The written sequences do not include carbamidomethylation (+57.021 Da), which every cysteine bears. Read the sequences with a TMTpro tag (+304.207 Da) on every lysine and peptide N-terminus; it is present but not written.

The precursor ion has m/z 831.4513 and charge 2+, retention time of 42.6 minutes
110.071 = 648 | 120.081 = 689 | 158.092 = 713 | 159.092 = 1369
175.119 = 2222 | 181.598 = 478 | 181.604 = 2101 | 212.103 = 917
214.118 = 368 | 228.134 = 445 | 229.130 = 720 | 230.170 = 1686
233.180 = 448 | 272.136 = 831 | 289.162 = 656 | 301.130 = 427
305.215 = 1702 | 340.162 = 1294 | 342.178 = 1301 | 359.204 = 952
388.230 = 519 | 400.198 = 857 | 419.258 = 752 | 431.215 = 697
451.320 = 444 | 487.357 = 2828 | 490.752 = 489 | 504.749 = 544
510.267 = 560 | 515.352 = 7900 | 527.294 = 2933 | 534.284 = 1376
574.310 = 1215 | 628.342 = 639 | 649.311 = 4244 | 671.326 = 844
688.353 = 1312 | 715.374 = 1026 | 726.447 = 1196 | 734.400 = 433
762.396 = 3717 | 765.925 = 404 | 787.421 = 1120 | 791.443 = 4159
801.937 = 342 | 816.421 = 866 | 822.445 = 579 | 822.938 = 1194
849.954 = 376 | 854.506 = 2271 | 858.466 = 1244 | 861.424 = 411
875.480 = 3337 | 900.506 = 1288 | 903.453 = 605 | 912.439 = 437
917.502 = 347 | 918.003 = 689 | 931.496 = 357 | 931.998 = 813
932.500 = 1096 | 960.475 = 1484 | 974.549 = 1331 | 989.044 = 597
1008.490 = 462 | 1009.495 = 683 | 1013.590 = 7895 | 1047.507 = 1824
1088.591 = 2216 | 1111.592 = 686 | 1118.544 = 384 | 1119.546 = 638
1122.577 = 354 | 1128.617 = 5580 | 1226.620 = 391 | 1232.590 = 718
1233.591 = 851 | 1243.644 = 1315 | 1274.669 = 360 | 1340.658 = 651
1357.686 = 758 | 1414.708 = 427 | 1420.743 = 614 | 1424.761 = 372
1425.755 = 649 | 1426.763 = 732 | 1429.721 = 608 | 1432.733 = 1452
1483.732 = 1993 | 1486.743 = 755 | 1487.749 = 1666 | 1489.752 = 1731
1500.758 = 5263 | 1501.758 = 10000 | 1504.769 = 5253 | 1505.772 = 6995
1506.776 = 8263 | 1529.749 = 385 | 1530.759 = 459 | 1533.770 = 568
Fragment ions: 158.09 = y1-NH3, 159.09 = Imm-W, 175.12 = y1, 272.14 = y2-NH3, 289.16 = y2, 305.22 = whole tag, 388.23 = y3, 400.20 = int(VNW), 419.26 = b1, 534.28 = b2, 574.31 = y4, 649.31 = b3, 671.33 = y5-NH3, 688.35 = y5, 734.40 = a4, 762.40 = b4, 787.42 = y6, 822.45 = p-H2O^2, 822.94 = p-NH3^2, 875.48 = b5, 900.51 = y7, 974.55 = b6, 1013.59 = y8, 1088.59 = b7, 1111.59 = y9-NH3, 1128.62 = y9, 1226.62 = y10-NH3, 1243.64 = y10, 1274.67 = b8
Suggested sequence: NDDIIVNWVNR
How sure: confident, 99%
Monoisotopic mass: 1660.8858 Da
Mass error: +1.4 ppm
Matched intensity: 33%
Protein: Plastin-3 (Pls3, Q99K51)
Location: 520-530
Species: Mus musculus
Observed mass: 1660.888 Da
Peptide ends: one end was not made by the enzyme

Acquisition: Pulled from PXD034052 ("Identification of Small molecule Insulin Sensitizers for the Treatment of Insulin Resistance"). The material is from Mus musculus. Sample conditions: multiplex: pooled TMTpro-16plex channels of mixed experimental conditions. The protease here was trypsin. Mass spectrometer: Orbitrap Eclipse. Fragmentation method: HCD.